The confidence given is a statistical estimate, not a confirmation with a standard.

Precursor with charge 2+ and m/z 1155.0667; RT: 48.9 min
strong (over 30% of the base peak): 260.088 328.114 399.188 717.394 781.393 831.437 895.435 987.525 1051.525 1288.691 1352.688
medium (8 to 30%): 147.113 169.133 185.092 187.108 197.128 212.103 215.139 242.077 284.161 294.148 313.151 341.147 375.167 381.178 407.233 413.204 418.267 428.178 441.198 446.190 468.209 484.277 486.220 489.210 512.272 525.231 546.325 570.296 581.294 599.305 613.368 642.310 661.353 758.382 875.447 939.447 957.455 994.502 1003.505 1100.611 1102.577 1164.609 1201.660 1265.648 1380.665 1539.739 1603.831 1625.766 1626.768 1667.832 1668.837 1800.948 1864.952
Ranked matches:
* DGSVSPVSDISTLGVNPNYLM[Oxidation]K: secure
Modifications: oxidation on M21 | Formula: C99H161N25O36S | Matched intensity: 66% | Bond coverage: 14 of 21 | Observed mass: 2308.119 Da
Identified fragments:
y1	147.113
b3-H2O	242.077
b3	260.088
int VSP	284.161
y2	294.148
b4-H2O	341.147
int PNY	375.167
int PVSD	399.188
y3	407.233
b5-H2O	428.178
b5	446.190
int NPNY	489.210
int PVSDI	512.272
b6-H2O	525.231
y4	570.296
int PVSDIS	599.305
b7	642.310
y6-CH4SO	717.394
y6	781.393
y7-CH4SO	831.437
y16-NH3++	875.447
y7	895.435
b10-H2O	939.447
b10	957.455
y9-CH4SO	987.525
y8	994.502
y9	1051.525
y10-CH4SO	1100.611
y10	1164.609
y11-CH4SO	1201.660
y11	1265.648
y12-CH4SO	1288.691
y12	1352.688
y15-CH4SO	1603.831
y15	1667.832
y15 M+1	1668.837

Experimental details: The sample was taken from Prevotella intermedia ATCC 25611 = DSM 20706. Recorded for this sample: strain: ATCC 25611. Enzyme: trypsin. MS instrument: Orbitrap Fusion Lumos.